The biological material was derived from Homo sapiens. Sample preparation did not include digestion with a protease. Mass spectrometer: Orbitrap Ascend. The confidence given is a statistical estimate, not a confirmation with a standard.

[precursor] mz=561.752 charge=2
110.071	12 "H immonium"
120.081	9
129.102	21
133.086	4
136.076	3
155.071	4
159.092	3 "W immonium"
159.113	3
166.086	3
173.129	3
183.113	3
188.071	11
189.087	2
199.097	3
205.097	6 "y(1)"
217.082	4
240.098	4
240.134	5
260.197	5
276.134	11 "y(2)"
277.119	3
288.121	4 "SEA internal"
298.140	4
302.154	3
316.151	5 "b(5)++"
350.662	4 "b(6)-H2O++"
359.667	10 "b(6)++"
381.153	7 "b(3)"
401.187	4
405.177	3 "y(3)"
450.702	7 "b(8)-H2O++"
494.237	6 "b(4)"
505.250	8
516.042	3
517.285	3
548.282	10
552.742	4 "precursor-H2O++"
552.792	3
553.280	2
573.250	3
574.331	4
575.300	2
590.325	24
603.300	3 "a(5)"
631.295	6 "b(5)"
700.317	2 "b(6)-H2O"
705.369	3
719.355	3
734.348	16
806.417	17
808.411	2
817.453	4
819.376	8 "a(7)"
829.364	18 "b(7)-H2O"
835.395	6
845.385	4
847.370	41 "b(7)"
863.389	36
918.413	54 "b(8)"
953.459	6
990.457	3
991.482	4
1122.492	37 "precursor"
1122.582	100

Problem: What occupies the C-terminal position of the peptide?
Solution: Tryptophan, i.e. W.

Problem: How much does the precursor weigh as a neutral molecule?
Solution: By the relation M = (m/z − 1.00728) × 2, M is 1121.489 Da.

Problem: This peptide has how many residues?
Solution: Number of residues: 9.

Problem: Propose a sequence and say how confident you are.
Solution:
1) HQDLHSEAW | very high

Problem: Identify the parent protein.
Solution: ATP-binding cassette sub-family C member 4 (ABCC4, O15439), residues 930 to 938.

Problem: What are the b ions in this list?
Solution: b3, b4, b5, b6, b7 and b8.